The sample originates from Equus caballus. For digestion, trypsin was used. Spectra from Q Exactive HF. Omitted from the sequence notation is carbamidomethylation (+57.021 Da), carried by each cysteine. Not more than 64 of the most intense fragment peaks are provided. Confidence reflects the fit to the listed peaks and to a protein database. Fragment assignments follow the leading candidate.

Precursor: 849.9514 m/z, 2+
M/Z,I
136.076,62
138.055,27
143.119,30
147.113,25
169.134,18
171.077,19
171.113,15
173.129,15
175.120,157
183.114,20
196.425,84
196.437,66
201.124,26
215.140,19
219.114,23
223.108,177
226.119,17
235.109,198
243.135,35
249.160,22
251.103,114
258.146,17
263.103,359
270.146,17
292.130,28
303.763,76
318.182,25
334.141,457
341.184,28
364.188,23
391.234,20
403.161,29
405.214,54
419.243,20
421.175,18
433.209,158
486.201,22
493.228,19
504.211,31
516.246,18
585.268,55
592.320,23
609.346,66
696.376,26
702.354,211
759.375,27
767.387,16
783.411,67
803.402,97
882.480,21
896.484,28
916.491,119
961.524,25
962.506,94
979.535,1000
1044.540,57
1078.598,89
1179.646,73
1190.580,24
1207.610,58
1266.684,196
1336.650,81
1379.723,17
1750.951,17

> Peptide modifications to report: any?
Modifications to report: none.

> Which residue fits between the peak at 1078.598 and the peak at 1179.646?
A gap of 101.048 fits threonine (T), residue mass 101.048.

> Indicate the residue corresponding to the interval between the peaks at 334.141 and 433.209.
The spacing comes out at 99.068. That corresponds to valine (V), residue mass 99.068.

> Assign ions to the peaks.
mz,ion
143.119,internal AV-CO
171.113,internal AV
173.129,internal TV-CO
175.120,y1
183.114,internal TV-H2O
201.124,internal TV
219.114,internal FA
235.109,a2
258.146,internal AVS
263.103,b2
318.182,internal FAV
334.141,b3
405.214,a4
433.209,b4
592.320,y5-NH3
609.346,y5
696.376,y6
783.411,y7
882.480,y8
961.524,y9-H2O
962.506,y9-NH3
979.535,y9
1078.598,y10
1179.646,y11
1266.684,y12

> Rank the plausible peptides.
DFAVSTVPVSSPSHLR
Est. probability: 0.99

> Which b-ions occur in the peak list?
b2, b3 and b4.

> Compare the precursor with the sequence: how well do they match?
The computed m/z is 849.9441; the error is therefore +8.6 ppm.